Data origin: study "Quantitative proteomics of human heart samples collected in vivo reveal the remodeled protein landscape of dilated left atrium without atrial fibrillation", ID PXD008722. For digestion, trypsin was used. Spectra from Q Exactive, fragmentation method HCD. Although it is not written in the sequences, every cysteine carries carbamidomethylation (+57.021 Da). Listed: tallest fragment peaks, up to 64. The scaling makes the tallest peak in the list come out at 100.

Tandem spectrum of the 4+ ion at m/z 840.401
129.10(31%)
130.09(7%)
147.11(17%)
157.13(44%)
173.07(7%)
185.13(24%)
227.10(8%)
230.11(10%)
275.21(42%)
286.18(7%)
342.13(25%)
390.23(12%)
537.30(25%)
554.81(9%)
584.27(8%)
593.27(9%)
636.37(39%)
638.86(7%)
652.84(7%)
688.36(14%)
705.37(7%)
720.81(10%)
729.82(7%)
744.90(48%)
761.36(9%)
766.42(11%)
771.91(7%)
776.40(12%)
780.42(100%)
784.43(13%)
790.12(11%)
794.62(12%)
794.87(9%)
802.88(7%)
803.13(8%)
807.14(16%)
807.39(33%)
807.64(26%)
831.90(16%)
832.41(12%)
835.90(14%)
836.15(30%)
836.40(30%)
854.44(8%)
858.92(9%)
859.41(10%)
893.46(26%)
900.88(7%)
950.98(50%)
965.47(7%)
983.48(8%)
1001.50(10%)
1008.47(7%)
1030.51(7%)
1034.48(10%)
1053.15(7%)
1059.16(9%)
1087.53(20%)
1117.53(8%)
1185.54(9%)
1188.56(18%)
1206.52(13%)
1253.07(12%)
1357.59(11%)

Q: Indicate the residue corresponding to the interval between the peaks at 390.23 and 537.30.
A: The two peaks differ by 147.07; this matches phenylalanine (F), residue mass 147.07.

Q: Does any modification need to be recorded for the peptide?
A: Yes. To report: dioxidation on W26.

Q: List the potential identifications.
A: AITQGNKAPARPAPDAPEDTGDSDEW(diox)VFDKK (fairly high, 90%)

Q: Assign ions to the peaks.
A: 780.42 -> b16 2+ | 950.98 -> b19 2+ | 744.90 -> b15 2+ | 157.13 -> a2 | 275.21 -> y2 | 636.37 -> y5 | 129.10 -> y1-H2O | 836.40 -> precursor-NH3 4+ isotope | 836.15 -> precursor-NH3 4+ | 893.46 -> b18 2+ | 537.30 -> y4 | 342.13 -> int. PED | 185.13 -> b2 | 1087.53 -> b22 2+ | 1188.56 -> b24 2+ | 147.11 -> y1 | 835.90 -> precursor-H2O 4+ | 784.43 -> b8 | 390.23 -> y3 | 1253.07 -> b25 2+ | 766.42 -> b8-H2O | 1357.59 -> y11 | 230.11 -> int. TQ | 1001.50 -> b20 2+ | 720.81 -> y12-H2O 2+ | 1185.54 -> y9 | 593.27 -> y9 2+ | 554.81 -> b11 2+ | 584.27 -> y9-H2O 2+ | 983.48 -> y7 | 854.44 -> y6 | 227.10 -> int. PE | 638.86 -> b13 2+ | 130.09 -> y1-NH3 | 286.18 -> b3 | 729.82 -> y12 2+ | 771.91 -> b16-NH3 2+ | 965.47 -> y7-H2O

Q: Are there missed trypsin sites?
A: The missed-cleavage count is 2, with no cut after K7 and K30.

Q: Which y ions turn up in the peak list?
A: y1, y2, y3, y4, y5, y6, y7, y9, y11 and y12.